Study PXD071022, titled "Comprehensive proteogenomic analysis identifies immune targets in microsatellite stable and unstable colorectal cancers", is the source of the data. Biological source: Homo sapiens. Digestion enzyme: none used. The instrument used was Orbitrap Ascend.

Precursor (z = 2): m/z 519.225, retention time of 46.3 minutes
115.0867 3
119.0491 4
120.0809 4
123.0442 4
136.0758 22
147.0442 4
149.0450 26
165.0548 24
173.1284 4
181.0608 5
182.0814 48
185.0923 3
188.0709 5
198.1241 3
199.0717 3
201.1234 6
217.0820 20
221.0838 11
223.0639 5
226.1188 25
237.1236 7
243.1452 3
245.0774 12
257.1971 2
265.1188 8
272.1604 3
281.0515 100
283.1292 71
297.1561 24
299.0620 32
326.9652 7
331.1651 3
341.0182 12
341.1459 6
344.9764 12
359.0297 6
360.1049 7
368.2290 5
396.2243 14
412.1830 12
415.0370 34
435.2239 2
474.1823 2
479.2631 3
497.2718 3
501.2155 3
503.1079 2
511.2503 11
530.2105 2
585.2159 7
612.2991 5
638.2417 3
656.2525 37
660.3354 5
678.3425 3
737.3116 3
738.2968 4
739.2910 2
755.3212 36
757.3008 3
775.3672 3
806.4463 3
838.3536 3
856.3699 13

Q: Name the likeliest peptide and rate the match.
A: DEDPQAVTY
ID confidence: 99%

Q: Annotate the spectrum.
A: 136.0758 (immonium Y), 182.0814 (y1), 217.0820 (a2), 245.0774 (b2), 265.1188 (y2-H2O), 272.1604 (AVT internal), 283.1292 (y2), 297.1561 (PQA internal), 341.1459 (DPQ internal), 360.1049 (b3), 396.2243 (PQAV internal), 412.1830 (DPQA internal), 435.2239 (y4-H2O), 497.2718 (PQAVT internal), 585.2159 (b5), 638.2417 (b6-H2O), 656.2525 (b6), 660.3354 (y6-H2O), 678.3425 (y6), 737.3116 (b7-H2O), 738.2968 (b7-NH3), 755.3212 (b7), 775.3672 (y7-H2O), 838.3536 (b8-H2O), 856.3699 (b8)